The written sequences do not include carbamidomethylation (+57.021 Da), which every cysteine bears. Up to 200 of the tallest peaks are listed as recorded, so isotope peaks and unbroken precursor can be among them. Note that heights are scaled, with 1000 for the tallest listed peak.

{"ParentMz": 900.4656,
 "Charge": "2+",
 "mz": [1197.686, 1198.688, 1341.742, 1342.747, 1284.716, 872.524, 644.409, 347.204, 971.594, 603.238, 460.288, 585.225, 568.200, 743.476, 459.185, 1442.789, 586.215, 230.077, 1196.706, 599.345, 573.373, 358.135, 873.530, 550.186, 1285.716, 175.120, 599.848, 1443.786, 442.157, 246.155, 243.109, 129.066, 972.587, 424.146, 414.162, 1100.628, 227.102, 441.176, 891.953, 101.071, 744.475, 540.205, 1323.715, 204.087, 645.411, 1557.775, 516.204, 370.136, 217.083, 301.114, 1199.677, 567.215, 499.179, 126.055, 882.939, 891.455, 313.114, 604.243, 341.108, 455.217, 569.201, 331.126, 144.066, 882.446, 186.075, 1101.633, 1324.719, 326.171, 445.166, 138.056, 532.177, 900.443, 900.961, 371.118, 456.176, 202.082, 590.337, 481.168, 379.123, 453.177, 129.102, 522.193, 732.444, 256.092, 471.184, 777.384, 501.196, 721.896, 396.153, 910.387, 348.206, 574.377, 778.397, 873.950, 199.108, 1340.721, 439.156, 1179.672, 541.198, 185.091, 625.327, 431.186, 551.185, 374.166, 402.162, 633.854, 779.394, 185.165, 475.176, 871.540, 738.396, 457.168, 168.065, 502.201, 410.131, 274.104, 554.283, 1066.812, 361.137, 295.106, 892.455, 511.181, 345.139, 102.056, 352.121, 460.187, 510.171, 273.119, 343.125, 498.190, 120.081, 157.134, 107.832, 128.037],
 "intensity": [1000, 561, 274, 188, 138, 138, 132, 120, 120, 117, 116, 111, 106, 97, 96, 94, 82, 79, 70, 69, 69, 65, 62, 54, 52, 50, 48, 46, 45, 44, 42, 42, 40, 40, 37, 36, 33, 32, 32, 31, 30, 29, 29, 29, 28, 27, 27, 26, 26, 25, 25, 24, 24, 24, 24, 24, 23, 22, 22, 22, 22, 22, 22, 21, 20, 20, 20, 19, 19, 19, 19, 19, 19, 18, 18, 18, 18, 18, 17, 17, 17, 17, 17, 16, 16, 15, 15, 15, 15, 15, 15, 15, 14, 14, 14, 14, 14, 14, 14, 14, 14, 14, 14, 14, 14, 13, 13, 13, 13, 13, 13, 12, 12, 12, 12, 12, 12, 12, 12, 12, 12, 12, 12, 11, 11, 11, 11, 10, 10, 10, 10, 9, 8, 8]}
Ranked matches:
1. GANDTGSPEVQ[+0.9840]VALLTAR (confidence 99%)
Modifications: deamidation on Q11 | Formula: C75H126N22O29 | Theoretical neutral mass: 1798.9061 Da | Precursor error: +5.9 ppm | Share of listed intensity explained: 79% | Cleavages seen: 16 of 17 | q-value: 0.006 | Stretches of unproven order: G1-A2
Peak labels:
a2	101.071
E immonium	102.056
b2	129.066
y1	175.120
int SP	185.091
int PE-CO	199.108
int ND-CO	202.082
int DT	217.083
int PE	227.102
int ND	230.077
b3	243.109
y2	246.155
int DTG-H2O	256.092
int DTG	274.104
int AND	301.114
int NDT-H2O	313.114
int PEV	326.171
int NDT	331.126
b4-NH3	341.108
y3	347.204
y3 13C	348.206
b4	358.135
int DTGS	361.137
int ANDT	402.162
a5	431.186
b5-H2O	441.176
b5-NH3	442.157
int PEVQ[+0.9840]	455.217
b5	459.185
b5 13C	460.187
y4	460.288
b6-H2O	498.190
b6-NH3	499.179
b6	516.204
int PEVQ[+0.9840]V	554.283
y5	573.373
y5 13C	574.377
b7-H2O	585.225
b7-NH3	586.215
y11-H2O++	590.337
y11++	599.345
y11++ 13C	599.848
b7	603.238
b7 13C	604.243
y12-H2O++	633.854
y6	644.409
y6 13C	645.411
y14++	721.896
y7	743.476
y7 13C	744.475
y8	872.524
y8 13C	873.530
p-H2O++	891.455
p-NH3++	891.953
p-NH3++ 13C	892.455
b10-H2O	910.387
y9	971.594
y10	1100.628
y10 13C	1101.633
y11-H2O	1179.672
y11	1197.686
y11 13C	1198.688
y12	1284.716
y12 13C	1285.716
y13-H2O	1323.715
y13-H2O 13C	1324.719
y13	1341.742
y13 13C	1342.747
y14	1442.789
y14 13C	1443.786

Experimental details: The study's record names Homo sapiens and Burkholderia thailandensis. Click reaction with biotin-alkyne and streptavidin enrichment; short SDS-PAGE lane cut into 10 bands, in-gel trypsin digestion; nanoLC C18 coupled to Q Exactive, data-dependent top-15, label-free spectral counting. Conditions of this sample: extract: total lysate (input); fraction: gel band 10. The sample was digested using trypsin. MS instrument: Q Exactive.